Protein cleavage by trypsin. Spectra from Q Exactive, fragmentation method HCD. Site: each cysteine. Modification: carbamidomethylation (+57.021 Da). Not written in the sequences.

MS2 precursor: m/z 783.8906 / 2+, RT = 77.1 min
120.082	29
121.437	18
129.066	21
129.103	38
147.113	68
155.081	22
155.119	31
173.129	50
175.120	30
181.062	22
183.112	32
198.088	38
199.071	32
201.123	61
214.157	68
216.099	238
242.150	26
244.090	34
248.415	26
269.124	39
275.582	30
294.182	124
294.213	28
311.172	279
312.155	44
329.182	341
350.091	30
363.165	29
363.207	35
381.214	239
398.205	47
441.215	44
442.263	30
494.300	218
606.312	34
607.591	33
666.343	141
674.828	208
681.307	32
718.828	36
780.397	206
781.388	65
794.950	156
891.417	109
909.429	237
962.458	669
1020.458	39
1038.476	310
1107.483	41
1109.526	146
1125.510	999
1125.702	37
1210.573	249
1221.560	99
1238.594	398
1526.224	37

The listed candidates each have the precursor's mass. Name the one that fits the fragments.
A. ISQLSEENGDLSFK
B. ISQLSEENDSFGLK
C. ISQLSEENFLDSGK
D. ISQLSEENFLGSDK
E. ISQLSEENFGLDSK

A, which is ISQLSEENGDLSFK. b and y ions matched to peaks: 13 for A, 10 for B, 10 for C, 10 for D and 10 for E.

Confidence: 99%
Peak assignments: 147.113: y1 | 294.182: y2 | 381.214: y3 | 494.300: y4 | 666.343: y6 | 780.397: y7 | 909.429: y8 | 1038.476: y9 | 1125.510: y10 | 1238.594: y11 | 201.123: b2 | 329.182: b3 | 442.263: b4 | 129.103: y1-18 | 363.207: y3-18 | 891.417: y8-18 | 1020.458: y9-18 | 1107.483: y10-18 | 1221.560: y11-17 | 674.828: y12-18^2 | 718.828: y13-17^2 | 183.112: b2-18 | 311.172: b3-18 | 312.155: b3-17 | 173.129: a2 | 198.088: SQ-18 internal | 214.157: QL-28 internal | 216.099: SQ internal | 242.150: QL internal | 120.082: Imm-F